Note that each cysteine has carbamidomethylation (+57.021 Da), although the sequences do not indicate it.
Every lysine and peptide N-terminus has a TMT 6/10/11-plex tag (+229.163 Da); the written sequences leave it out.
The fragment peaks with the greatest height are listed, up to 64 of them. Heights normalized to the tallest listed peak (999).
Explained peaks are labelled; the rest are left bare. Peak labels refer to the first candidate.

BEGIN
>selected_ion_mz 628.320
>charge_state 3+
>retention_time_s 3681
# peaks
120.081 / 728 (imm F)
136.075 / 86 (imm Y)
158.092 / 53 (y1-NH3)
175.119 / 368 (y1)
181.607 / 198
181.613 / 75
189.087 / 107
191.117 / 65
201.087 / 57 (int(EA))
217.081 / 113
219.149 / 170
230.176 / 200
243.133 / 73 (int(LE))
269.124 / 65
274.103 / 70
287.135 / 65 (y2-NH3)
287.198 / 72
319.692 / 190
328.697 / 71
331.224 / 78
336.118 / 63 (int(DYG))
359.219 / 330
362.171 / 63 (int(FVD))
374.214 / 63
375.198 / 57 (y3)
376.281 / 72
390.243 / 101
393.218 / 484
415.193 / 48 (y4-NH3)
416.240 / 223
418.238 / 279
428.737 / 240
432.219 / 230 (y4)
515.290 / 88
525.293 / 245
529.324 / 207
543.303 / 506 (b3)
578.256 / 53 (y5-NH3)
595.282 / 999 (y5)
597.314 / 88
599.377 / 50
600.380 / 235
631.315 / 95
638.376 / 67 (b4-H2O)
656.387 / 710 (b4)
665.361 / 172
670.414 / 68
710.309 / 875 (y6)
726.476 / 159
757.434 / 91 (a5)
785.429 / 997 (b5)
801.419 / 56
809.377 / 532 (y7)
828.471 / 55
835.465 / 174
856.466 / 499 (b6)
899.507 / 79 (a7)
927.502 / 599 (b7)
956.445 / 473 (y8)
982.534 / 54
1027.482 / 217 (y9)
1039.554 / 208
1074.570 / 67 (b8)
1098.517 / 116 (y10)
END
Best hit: EPSLEAAFVDYGAER
Conf.: 0.99
PTMs: only the fixed ones
Elemental formula: C81[13C]4H128N19[15N]O28
Monoisotopic mass: 1881.9311 Da
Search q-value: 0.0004
Neutral mass: 1881.938 Da
Order taken from the database: E1-S3, A13-E14

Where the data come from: Taxon: Escherichia coli. Conditions of this sample: strain: DH5-alpha; material: cell lysate digest; medium: LB broth. The proteins underwent trypsin digestion. Setup: Orbitrap Fusion, HCD.